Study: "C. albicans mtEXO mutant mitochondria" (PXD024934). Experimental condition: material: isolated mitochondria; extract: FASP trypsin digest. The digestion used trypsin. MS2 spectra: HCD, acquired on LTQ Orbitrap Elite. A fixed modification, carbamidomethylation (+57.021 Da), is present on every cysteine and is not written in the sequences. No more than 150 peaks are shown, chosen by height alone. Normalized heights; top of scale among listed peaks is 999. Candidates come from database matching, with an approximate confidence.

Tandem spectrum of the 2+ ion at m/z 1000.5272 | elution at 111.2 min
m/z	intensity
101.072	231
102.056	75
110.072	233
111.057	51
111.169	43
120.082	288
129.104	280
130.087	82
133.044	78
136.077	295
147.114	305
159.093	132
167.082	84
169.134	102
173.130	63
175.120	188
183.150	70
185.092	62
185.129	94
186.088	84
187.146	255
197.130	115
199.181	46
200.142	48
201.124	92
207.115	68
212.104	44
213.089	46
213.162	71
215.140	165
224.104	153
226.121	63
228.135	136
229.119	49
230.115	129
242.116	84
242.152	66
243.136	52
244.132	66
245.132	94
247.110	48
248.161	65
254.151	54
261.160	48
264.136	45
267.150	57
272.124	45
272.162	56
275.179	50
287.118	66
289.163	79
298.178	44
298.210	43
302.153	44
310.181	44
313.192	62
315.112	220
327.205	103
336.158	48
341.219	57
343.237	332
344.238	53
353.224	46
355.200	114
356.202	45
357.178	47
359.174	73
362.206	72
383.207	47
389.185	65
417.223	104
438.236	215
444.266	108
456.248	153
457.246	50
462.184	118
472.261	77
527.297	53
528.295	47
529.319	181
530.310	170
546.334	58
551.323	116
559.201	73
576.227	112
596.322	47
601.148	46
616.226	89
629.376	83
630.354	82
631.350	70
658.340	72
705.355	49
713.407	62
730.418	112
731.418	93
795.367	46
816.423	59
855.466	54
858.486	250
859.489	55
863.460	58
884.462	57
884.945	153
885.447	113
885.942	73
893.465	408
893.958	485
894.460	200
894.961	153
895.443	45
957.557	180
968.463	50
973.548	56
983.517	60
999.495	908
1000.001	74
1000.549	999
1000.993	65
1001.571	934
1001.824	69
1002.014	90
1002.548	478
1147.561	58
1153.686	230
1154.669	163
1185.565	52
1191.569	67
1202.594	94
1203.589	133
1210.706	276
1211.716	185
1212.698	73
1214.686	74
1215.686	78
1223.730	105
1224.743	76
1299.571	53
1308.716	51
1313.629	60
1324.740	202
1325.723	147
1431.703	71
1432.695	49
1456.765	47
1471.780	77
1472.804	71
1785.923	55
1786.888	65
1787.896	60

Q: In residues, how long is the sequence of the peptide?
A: Peptide length = 18 residues.

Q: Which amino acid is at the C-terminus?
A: Arginine, written R.

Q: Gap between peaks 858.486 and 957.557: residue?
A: Delta = 99.071; match: valine (V) (residue mass 99.068).

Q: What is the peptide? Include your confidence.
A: TIPGCFNGPVVQTVLQNR - 98%

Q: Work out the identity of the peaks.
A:
ion	m/z
y(1)	175.120
y(2)	289.163
y(3)	417.223
y(4)	530.310
y(5)	629.376
y(6)	730.418
y(7)	858.486
y(8)	957.557
y(10)	1153.686
y(11)	1210.706
y(12)	1324.740
y(14)²⁺	816.423
y(16)	1785.923
y(16)²⁺	893.465
b(2)	215.140
y(6)-NH3	713.407
y(16)-H2O²⁺	884.462
y(16)-NH3²⁺	884.945
b(2)-H2O	197.130
a(2)	187.146
int. GPV	254.151
int. PGC	315.112
int. VVQ	327.205
int. VLQ	341.219
int. PGCF	462.184
int. PGCFN	576.227
imm(Q)	101.072
imm(F)	120.082
imm(C(cam))	133.044
y(6) isotope	731.418
y(7) isotope	859.489
y(16)-NH3²⁺ isotope	885.447
y(16)-NH3²⁺ 2nd isotope	885.942
y(11) isotope	1211.716

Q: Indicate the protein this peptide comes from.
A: Protein arginine methyltransferase NDUFAF7 (CAALFM_C109570WA, Q5APE5), residues 447 to 464.